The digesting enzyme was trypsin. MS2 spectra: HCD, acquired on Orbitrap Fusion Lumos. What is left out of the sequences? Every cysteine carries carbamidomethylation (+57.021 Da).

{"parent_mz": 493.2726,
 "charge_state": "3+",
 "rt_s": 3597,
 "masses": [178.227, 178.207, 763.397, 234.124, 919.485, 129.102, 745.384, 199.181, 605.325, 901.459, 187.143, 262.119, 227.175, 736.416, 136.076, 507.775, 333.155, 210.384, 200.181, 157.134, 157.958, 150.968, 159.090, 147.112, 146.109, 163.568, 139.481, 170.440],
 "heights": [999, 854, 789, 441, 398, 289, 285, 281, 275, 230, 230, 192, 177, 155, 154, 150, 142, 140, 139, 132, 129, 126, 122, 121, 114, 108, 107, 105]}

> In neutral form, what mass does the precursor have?
1476.796 Da, found by subtracting 1.00728 from the m/z and multiplying the difference by 3.

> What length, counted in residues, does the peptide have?
The peptide is 13 residues long.

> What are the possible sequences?
NFALLGVGTSK[GG]EK (prob. 99%)

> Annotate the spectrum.
147.112 (y1); 605.325 (y4); 763.397 (y6); 919.485 (y8); 262.119 (b2); 333.155 (b3); 129.102 (y1-H2O); 745.384 (y6-H2O); 507.775 (y9-H2O^2+); 234.124 (a2); 199.181 (LL-CO internal); 227.175 (LL internal)

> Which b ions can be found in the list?
b2 and b3.

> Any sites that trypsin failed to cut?
There are none.